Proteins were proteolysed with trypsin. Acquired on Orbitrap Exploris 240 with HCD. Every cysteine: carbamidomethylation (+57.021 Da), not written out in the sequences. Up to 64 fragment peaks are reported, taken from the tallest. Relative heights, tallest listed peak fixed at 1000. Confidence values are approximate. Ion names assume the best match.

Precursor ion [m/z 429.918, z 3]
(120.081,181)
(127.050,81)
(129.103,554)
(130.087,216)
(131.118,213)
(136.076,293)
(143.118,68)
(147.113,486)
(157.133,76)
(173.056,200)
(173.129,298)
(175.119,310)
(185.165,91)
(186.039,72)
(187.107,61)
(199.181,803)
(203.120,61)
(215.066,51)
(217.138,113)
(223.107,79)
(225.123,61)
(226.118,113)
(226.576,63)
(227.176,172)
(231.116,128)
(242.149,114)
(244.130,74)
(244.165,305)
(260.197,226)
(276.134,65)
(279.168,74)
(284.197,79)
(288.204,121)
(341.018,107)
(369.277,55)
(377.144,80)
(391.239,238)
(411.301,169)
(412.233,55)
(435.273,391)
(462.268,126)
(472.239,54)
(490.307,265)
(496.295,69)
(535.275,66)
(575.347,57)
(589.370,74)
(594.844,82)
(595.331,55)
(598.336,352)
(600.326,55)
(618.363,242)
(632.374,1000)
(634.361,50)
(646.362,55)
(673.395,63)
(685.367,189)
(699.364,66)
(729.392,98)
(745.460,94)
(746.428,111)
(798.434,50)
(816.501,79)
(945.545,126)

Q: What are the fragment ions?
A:
y1 +K 147.113
y2 +I 260.197
y3 +M 391.239
y4 +V 490.307
y5 +V 589.370
y7 +LN 816.501
y8 +E 945.545
y10++ +DK 594.844
b4 472.239
b6 +LN 699.364
b7 +V 798.434
y1-H2O 129.103
y1-NH3 130.087
a2 187.107

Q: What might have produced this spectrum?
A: VDKELNVVMIK - 99%

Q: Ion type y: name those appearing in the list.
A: y1, y2, y3, y4, y5, y7, y8 and y10.